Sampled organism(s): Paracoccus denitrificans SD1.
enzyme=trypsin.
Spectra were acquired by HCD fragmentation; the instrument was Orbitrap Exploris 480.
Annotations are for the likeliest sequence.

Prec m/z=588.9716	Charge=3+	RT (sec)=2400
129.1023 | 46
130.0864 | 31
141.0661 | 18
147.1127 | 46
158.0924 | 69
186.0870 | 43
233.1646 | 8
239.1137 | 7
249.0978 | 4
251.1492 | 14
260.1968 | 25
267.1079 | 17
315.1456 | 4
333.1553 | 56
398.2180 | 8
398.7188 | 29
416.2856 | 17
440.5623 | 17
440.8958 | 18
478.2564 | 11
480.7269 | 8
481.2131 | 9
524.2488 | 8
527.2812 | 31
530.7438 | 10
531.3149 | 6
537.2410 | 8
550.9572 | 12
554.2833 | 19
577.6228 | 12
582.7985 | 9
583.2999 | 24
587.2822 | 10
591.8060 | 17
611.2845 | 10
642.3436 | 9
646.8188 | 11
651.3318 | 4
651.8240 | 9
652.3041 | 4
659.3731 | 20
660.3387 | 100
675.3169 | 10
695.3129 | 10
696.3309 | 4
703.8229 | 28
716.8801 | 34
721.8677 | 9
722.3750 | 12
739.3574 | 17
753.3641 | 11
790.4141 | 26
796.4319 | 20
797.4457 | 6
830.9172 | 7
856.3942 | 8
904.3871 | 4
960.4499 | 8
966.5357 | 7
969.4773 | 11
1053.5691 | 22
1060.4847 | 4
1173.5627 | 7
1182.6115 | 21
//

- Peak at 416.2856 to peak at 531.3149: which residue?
  The interval measures 115.0293 and matches aspartate (D), residue mass 115.0269.

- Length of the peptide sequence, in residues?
  16 residues in total.

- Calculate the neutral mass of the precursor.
  1763.893 Da, found by subtracting 1.00728 from the m/z and multiplying the difference by 3.

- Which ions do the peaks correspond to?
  [(147.11, "y1"), (260.20, "y2"), (416.29, "y4"), (531.31, "y5"), (659.37, "y6"), (796.43, "y7"), (398.72, "y7(2+)"), (966.54, "y9"), (1053.57, "y10"), (1182.61, "y11"), (591.81, "y11(2+)"), (660.34, "y12(2+)"), (716.88, "y13(2+)"), (478.26, "y13(3+)"), (790.41, "y14(2+)"), (527.28, "y14(3+)"), (550.96, "y15(3+)"), (186.09, "b2"), (333.16, "b3"), (583.30, "b5"), (856.39, "b8"), (969.48, "b9"), (675.32, "b12(2+)"), (703.82, "b13(2+)"), (753.36, "b14(2+)"), (129.10, "y1-H2O"), (130.09, "y1-NH3"), (642.34, "y6-NH3"), (582.80, "y11-H2O(2+)"), (651.33, "y12-H2O(2+)"), (651.82, "y12-NH3(2+)"), (315.15, "b3-H2O"), (695.31, "b6-NH3"), (158.09, "a2"), (239.11, "internal HE-CO"), (249.10, "internal HE-H2O"), (251.15, "internal LH"), (267.11, "internal HE"), (398.22, "internal FLH")]

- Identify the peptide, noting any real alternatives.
  NAFLHESGIHQDGVLK
Confidence in the match: very strong